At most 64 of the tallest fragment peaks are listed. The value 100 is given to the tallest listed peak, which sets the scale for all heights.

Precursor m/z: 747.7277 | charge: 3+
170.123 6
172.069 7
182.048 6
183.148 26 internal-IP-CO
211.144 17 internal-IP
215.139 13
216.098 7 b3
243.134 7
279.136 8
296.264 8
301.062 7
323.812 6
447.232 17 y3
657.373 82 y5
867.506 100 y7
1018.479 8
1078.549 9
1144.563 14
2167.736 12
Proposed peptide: SGAFNNEANISVGIPLPLWNK
Reliability: highly likely
PTMs: none
Calculated mass: 2240.1590 Da
Mass error: +1.0 ppm
Explained intensity: 69%
Protein match: Outer membrane protein, cobalt-zinc-cadmium efflux system (SAMN05444388_1216, A0A1M5VY65)
Precursor neutral mass: 2240.161 Da
Order taken from the database: S1-A3, F4-I14, P15-L16, P17-L18, W19-K21

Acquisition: Organism(s): Flavobacterium johnsoniae. Sample conditions: strain: CJ1827 (streptomycin-resistant derivative of ATCC 17061); material: cell lysate; medium: Casitone Yeast Extract (CYE); extract: anti-GFP co-immunoprecipitation after DSSO cross-linking. Protease: trypsin. Note that the instrument was Q Exactive Plus. Processing: isotope clusters collapsed and converted to charge 1; other peaks left as measured.